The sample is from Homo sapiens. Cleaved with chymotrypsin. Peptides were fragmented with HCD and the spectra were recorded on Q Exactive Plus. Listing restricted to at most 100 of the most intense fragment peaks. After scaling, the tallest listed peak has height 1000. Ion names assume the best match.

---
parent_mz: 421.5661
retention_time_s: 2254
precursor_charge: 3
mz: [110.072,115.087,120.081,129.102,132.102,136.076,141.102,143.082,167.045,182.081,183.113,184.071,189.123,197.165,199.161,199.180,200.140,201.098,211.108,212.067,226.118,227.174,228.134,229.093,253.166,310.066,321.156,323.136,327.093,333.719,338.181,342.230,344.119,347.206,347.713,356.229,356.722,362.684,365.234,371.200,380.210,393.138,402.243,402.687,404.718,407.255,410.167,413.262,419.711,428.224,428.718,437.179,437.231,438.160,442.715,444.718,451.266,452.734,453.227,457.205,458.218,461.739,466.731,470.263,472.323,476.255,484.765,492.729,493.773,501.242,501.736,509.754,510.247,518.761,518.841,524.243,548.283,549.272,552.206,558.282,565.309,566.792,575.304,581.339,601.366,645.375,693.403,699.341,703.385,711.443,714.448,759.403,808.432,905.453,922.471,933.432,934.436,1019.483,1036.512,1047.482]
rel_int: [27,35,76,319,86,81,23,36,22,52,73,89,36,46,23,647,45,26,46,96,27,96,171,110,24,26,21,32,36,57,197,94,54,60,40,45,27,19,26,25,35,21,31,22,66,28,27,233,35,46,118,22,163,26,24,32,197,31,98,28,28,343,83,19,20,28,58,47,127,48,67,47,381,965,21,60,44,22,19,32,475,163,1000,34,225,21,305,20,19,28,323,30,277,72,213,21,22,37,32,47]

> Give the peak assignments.
y9++ = 575.304 | y8++ = 518.761 | a2 = 199.180 | y4 = 565.309 | y8-NH3++ = 510.247 | y7++ = 461.739 | y5 = 693.403 | y6 = 808.432 | y7 = 922.471 | y2 = 338.181 | y3 = 451.266 | int. LN = 228.134 | y9-NH3++ = 566.792 | int. NN = 229.093 | y7-NH3++ = 453.227 | b2 = 227.174 | imm. Y = 136.076 | y7-NH3 = 905.453 | y6++ = 404.718 | y5++ = 347.206 | int. NND = 344.119 | y1 = 182.081 | y8-H2O++ = 509.754 | int. LN-CO = 200.140 | int. KNI = 356.229 | y4-NH3 = 548.283 | y8-NH3 = 1019.483 | y8 = 1036.512 | y7-H2O++ = 452.734 | int. LNND = 457.205 | int. NN-CO = 201.098 | y2-NH3 = 321.156

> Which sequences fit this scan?
LLNNDKNIRY, probability 99%